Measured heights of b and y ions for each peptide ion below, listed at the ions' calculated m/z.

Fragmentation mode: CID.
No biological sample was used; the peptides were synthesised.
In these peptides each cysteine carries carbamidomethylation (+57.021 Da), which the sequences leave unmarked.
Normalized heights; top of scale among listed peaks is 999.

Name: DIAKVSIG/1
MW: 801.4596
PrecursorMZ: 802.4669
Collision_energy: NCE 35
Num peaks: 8
300.16 40 b3
428.25 330 b4
503.32 90 y5
527.32 669 b5
574.36 80 y6
614.35 290 b6
687.44 70 y7
727.43 999 b7

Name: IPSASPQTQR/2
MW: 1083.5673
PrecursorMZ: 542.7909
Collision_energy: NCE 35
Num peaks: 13
211.14 30 b2
298.18 10 b3
315.17 20 y5++
358.69 20 y6++
369.21 30 b4
404.23 20 y3
456.25 40 b5
486.25 999 y9++
629.34 240 y5
716.37 170 y6
787.41 80 y7
874.44 180 y8
971.49 30 y9

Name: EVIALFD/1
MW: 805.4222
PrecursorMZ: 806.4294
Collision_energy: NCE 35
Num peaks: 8
281.11 40 y2
342.20 70 b3
394.20 30 y3
413.24 370 b4
465.23 100 y4
526.32 749 b5
578.32 130 y5
673.39 999 b6

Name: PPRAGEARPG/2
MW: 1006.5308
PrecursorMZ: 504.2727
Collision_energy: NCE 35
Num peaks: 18
173.09 80 y2
329.17 30 y7++
329.19 100 y3
340.18 20 b7++
351.21 80 b3
400.23 719 y4
407.22 440 y8++
418.23 999 b8++
422.25 30 b4
455.75 390 y9++
466.76 280 b9++
479.27 110 b5
586.29 90 y6
608.32 619 b6
657.33 190 y7
679.35 50 b7
813.43 40 y8
910.49 30 y9

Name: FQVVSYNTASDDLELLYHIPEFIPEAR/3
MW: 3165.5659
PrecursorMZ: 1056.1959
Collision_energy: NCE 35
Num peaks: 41
375.20 80 y3
431.23 10 y7++
472.25 30 y4
474.27 40 b4
561.30 30 b5
585.34 20 y5
604.82 10 y10++
686.36 20 y11++
724.37 20 b6
742.90 20 y12++
799.44 30 y13++
838.41 30 b7
861.45 30 y7
863.96 10 y14++
920.50 40 y15++
939.46 40 b8
958.50 230 y8
978.02 60 y16++
1010.49 60 b9
1035.53 80 y17++
1071.58 30 y9
1079.05 190 y18++
1097.53 20 b10
1105.04 20 b19++
1114.57 250 y19++
1165.09 190 y20++
1208.64 30 y10
1212.55 30 b11
1218.09 10 b21++
1222.11 390 y21++
1291.63 20 b22++
1303.64 140 y22++
1327.58 20 b12
1347.16 999 y23++
1348.17 350 b23++
1371.71 20 y11
1396.69 759 y24++
1446.23 609 y25++
1496.73 10 b26++
1510.26 20 y26++
1597.87 20 y13

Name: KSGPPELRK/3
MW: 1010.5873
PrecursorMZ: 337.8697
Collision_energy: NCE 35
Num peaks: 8
147.11 59 y1
208.65 294 y3++
321.70 59 y5++
370.21 176 b4
398.74 176 y7++
416.30 118 y3
433.25 235 b8++
442.25 999 y8++

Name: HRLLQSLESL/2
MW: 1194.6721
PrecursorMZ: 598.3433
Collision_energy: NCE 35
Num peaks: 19
219.13 60 y2
294.17 80 b2
324.70 20 b5++
348.18 30 y3
368.22 60 b6++
407.25 20 b3
424.76 190 b7++
489.28 999 b8++
520.34 160 b4
529.81 20 y9++
532.80 779 b9++
548.29 50 y5
648.39 230 b5
676.35 50 y6
735.43 50 b6
848.51 230 b7
902.52 30 y8
977.55 160 b8
1058.62 20 y9

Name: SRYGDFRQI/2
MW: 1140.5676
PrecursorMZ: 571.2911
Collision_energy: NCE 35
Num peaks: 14
244.14 40 b2
407.20 10 b3
416.26 20 y3
441.71 150 b7++
464.23 20 b4
505.74 100 b8++
527.78 10 y8++
563.33 999 y4
579.25 929 b5
678.36 10 y5
726.32 30 b6
735.38 40 y6
882.42 10 b7
898.44 100 y7